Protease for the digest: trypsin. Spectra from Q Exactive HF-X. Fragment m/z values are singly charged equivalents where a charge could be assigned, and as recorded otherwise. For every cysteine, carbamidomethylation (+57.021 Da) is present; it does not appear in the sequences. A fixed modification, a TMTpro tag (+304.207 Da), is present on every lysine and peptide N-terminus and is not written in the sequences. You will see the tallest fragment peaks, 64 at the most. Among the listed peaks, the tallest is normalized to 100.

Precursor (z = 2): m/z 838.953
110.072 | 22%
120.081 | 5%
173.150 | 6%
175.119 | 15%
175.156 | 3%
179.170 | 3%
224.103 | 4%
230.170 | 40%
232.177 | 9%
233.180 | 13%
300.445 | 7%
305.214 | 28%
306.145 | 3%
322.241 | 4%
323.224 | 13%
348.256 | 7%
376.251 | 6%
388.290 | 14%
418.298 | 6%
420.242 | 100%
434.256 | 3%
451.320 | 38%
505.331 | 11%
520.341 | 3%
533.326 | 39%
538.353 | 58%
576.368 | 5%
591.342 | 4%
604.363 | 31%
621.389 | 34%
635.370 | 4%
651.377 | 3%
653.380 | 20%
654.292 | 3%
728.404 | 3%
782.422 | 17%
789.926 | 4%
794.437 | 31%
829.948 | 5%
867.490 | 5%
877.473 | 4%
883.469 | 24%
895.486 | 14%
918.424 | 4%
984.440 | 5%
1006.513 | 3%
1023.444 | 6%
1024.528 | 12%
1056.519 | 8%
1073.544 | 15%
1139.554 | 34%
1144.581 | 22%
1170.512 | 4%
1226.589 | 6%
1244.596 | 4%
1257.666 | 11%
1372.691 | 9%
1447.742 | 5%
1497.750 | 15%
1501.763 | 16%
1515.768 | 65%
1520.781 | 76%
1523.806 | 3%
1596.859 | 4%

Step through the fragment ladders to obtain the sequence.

For the precursor at m/z 838.953 in charge state 2+, the neutral mass is 1675.891 Da.

The y series is read from the C-terminus and starts from water plus a proton (19.018):
y1 451.320: +432.302 = K(+304.21)
y2 538.353: +87.033 = S
y3 653.380: +115.027 = D
y4 782.422: +129.042 = E
y5 883.469: +101.047 = T
y6 1073.544: +190.075 = W(+3.99)
y7 1144.581: +71.037 = A
y8 1257.666: +113.085 = L/I
MH+ minus the last y ion: 419.23 = D with the terminal +304.21

b ions read from the N-terminal end; the starting point is a proton (1.007):
b1 420.242: +419.235 = D with the terminal +304.21
b2 533.326: +113.084 = L/I
b3 604.363: +71.037 = A
b4 794.437: +190.074 = W(+3.99)
b5 895.486: +101.049 = T
b6 1024.528: +129.042 = E
b7 1139.554: +115.026 = D
b8 1226.589: +87.035 = S
Remainder from the last b ion to MH+ minus water: 432.30 = K(+304.21)

The peptide matched here is DIAW[Trp->Kynurenin]TEDSK; its mass is calculated as 1675.891 Da. The mass differences alone cannot distinguish L from I.

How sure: strong, 90%
Fragment matches: y1 (451.320); y2 (538.353); y3 (653.380); y4 (782.422); y5 (883.469); y6 (1073.544); y7 (1144.581); y8 (1257.666); b1 (420.242); b2 (533.326); b3 (604.363); b4 (794.437); b5 (895.486); b6 (1024.528); b7 (1139.554); b8 (1226.589); y2-H2O (520.341); y3-H2O (635.370); y6-NH3 (1056.519); b5-H2O (877.473); b6-H2O (1006.513); a2 (505.331); a3 (576.368); a5 (867.490); precursor-H2O++ (829.948); whole tag (305.214)